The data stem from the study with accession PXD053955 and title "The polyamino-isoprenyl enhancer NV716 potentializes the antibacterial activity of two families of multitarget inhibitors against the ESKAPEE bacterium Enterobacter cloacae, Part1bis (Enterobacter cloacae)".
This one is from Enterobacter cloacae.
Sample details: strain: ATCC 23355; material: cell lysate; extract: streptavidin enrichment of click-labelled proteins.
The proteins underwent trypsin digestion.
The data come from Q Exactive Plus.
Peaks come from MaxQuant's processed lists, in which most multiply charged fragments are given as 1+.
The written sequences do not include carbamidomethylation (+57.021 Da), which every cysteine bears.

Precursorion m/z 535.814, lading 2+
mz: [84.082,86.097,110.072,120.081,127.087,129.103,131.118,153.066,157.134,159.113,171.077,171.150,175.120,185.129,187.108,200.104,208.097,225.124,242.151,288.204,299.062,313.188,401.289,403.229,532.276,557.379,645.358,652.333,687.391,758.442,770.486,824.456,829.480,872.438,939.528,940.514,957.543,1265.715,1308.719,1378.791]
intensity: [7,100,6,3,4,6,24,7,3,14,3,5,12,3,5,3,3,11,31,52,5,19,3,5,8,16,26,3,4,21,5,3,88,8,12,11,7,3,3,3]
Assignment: IQAIIEDIR
How sure: high
Alternative assignments: none in contention
Modifications: none
Theoretical neutral mass: 1069.6132 Da
Cleavages seen: 8 of 8
Source protein: Protein translocase subunit SecA (secA, A0A6S5JML9)
Protein positions: 435-443
Neutral mass: 1069.613 Da
Fragment annotation: 86.097 is imm(L/I), 157.134 is int AI-CO, 175.120 is y1, 185.129 is int AI, 200.104 is int QA, 225.124 is b2-NH3, 242.151 is b2, 288.204 is y2, 313.188 is b3, 403.229 is y3, 532.276 is y4, 645.358 is y5, 758.442 is y6, 829.480 is y7, 939.528 is y8-H2O, 940.514 is y8-NH3, 957.543 is y8